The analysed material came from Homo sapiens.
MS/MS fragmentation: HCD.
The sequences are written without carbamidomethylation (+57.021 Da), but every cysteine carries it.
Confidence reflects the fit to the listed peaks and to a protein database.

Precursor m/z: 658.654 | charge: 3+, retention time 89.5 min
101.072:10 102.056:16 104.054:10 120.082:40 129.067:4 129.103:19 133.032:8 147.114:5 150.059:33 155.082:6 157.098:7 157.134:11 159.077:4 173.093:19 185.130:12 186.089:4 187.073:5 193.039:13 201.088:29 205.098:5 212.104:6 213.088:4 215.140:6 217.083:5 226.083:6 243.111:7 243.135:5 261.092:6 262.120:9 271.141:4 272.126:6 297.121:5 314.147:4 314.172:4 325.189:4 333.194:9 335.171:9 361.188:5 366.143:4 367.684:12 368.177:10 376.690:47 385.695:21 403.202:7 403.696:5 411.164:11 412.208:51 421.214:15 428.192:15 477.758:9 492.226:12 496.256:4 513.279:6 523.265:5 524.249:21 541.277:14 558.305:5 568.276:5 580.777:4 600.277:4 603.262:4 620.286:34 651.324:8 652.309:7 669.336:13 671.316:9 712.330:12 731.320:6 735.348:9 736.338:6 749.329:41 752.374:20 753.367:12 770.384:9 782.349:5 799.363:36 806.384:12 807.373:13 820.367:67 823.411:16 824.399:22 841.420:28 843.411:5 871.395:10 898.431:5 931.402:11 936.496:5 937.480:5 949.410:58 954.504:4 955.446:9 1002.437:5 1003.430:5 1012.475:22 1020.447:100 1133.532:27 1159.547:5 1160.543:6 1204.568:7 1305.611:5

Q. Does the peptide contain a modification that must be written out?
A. No modifications to list.

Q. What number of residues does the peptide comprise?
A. A total of 18 residues.

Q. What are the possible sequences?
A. QNANLQTAIAEAEQRGEM
Reliability: confident, 99%

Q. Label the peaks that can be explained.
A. a1+ = 101.072, imm. E = 102.056, imm. M = 104.054, y1+ = 150.059, internal-TA-H2O = 155.082, internal-AI-CO = 157.134, internal-GE-CO = 159.077, internal-TA = 173.093, internal-AI = 185.130, internal-NA = 186.089, internal-GE = 187.073, internal-AE = 201.088, b2-NH3+ = 226.083, b2+ = 243.111, y2-H2O+ = 261.092, internal-AEA = 272.126, b3-NH3+ = 297.121, b3+ = 314.147, internal-IAE = 314.172, b4-NH3+ = 411.164, b4+ = 428.192, y4+ = 492.226, a5+ = 513.279, b5-H2O+ = 523.265, b5-NH3+ = 524.249, b5+ = 541.277, y5-NH3+ = 603.262, y5+ = 620.286, b6-H2O+ = 651.324, b6-NH3+ = 652.309, b6+ = 669.336, y6-H2O+ = 731.320, y6+ = 749.329, b7-H2O+ = 752.374, b7+ = 770.384, y7+ = 820.367, b8-H2O+ = 823.411, b8-NH3+ = 824.399, b8+ = 841.420, y8-H2O+ = 931.402, b9-H2O+ = 936.496, b9-NH3+ = 937.480, y8+ = 949.410, b9+ = 954.504, y9-H2O+ = 1002.437, y9+ = 1020.447, y10+ = 1133.532, y11+ = 1204.568, y12+ = 1305.611

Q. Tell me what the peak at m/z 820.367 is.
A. m/z 820.367 is assigned as y7+, that is, the last 7 residues (AEQRGEM), charge 1+.

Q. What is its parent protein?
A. Keratin, type II cytoskeletal 2 oral (KRT76, Q01546), residues 421 to 438.

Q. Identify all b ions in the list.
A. b2, b3, b4, b5, b6, b7, b8 and b9.